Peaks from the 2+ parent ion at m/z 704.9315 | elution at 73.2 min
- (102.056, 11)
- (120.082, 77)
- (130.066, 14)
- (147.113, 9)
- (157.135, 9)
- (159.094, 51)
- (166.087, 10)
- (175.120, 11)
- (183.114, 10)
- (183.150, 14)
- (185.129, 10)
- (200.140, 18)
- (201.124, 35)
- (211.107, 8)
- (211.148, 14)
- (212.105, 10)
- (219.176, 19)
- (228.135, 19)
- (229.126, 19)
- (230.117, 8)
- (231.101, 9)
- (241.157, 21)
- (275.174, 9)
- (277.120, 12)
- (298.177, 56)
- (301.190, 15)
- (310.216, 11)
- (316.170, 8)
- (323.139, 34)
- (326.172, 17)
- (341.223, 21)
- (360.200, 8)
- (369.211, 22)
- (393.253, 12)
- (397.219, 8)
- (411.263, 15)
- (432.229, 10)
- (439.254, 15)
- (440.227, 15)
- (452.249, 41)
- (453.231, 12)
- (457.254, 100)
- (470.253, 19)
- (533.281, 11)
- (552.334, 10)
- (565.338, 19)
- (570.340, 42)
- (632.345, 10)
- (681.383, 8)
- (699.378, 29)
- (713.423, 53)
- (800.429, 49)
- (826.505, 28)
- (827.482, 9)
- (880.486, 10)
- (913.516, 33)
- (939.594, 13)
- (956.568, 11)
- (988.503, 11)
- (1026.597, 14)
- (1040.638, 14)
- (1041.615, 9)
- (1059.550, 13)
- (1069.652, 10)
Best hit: [+27.9949]-VLGATLLPDLIQK
Certainty: fairly confident
Also possible: -
Modifications: formylation on the N-terminus
Chemical formula: C65H113N15O19
Cleavages seen: 8 of 12
Stretches of unproven order: V1-L2, P8-I11
Assigned peaks: 147.113 = y1 | 241.157 = b2 | 275.174 = y2 | 298.177 = b3 | 326.172 = internal LPD | 369.211 = b4 | 439.254 = internal LLPD | 452.249 = b5-H2O | 470.253 = b5 | 565.338 = b6-H2O | 713.423 = y6 | 826.505 = y7 | 939.594 = y8 | 1040.638 = y9

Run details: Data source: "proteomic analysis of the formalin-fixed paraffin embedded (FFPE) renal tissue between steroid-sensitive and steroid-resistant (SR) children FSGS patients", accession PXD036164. The analysed material came from Homo sapiens. Experimental condition: material: kidney biopsy, formalin-fixed paraffin-embedded; clinical group: focal segmental glomerulosclerosis (children). The peptides result from digestion with trypsin. Spectra were acquired by HCD fragmentation; the instrument was Q Exactive HF.